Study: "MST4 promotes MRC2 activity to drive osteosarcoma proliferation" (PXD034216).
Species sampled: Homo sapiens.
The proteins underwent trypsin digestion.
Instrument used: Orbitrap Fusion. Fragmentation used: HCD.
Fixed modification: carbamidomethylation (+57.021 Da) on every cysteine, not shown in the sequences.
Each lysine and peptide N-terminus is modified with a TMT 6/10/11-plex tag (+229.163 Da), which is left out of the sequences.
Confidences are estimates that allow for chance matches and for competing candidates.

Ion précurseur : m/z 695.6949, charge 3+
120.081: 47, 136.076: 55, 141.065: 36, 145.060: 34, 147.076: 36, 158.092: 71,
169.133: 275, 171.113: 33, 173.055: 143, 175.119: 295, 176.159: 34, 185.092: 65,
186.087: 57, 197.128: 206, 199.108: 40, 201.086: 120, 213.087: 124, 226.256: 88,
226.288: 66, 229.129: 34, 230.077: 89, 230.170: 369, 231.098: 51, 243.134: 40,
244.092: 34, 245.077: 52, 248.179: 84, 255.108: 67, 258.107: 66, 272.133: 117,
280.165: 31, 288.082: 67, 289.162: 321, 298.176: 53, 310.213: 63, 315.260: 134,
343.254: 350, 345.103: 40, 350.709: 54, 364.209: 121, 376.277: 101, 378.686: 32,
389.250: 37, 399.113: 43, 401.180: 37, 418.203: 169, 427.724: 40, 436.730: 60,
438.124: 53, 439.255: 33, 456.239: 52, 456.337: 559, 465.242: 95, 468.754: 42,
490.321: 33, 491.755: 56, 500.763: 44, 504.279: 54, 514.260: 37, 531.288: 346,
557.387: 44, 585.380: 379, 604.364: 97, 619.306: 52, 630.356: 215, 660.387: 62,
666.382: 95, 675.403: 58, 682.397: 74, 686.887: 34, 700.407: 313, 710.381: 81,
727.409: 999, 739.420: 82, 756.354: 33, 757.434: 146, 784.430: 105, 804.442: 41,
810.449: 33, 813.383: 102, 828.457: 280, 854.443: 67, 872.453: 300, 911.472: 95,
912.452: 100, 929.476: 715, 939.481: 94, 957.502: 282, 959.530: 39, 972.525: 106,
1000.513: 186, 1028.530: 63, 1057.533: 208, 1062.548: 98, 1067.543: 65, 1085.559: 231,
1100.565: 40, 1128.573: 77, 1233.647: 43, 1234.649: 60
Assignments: y6 (727.409), b7 (929.476), b2 (456.337), b3 (585.380), cleaved tag (230.170), b1 (343.254), y4 (531.288), y2 (289.162), b4 (700.407), b6 (872.453), y1 (175.119), y8 (957.502), y7 (828.457), internal PV-CO (169.133), y10 (1085.559), y5 (630.356), b9 (1057.533), internal PV (197.128), b8 (1000.513), y3 (418.203), b5 (757.434), internal DG (173.055), a1 (315.260), internal ET-H2O (213.087), y6^2 (364.209), internal AE (201.086), y2-NH3 (272.133), a8 (972.525), b7-H2O (911.472), y8-H2O (939.481), internal GDG (230.077), b5-H2O (739.420), y6-NH3 (710.381), b10 (1128.573), b4-H2O (682.397), y1-NH3 (158.092), b6-H2O (854.443), internal DGD (288.082), internal GAE (258.107), y10-H2O (1067.543), y9 (1028.530), internal PVI (310.213), internal GAG (186.087), internal TPV (298.176), internal ED (245.077), internal ET (231.098), a3 (557.387), internal DGDG (345.103), internal TP (199.108), internal IE (243.134), y3-NH3 (401.180), y4-NH3 (514.260), internal DG-CO (145.060), internal EN (244.092), internal PVIE (439.255), y7-H2O (810.449), internal TP-CO (171.113), internal TPV-H2O (280.165)
Possible identities: {"IIEDGDGAGAETPVIENR": "99%"}
Chemical formula: C85[13C]4H146N23[15N]O33 | Error: +1.9 ppm | Explained intensity: 80% | Cleavages seen: 17 of 17 | Protein match: Isoform 5 of Pericentriolar material 1 protein (PCM1, Q15154-5) | Species: Homo sapiens | Order not shown by the fragments: none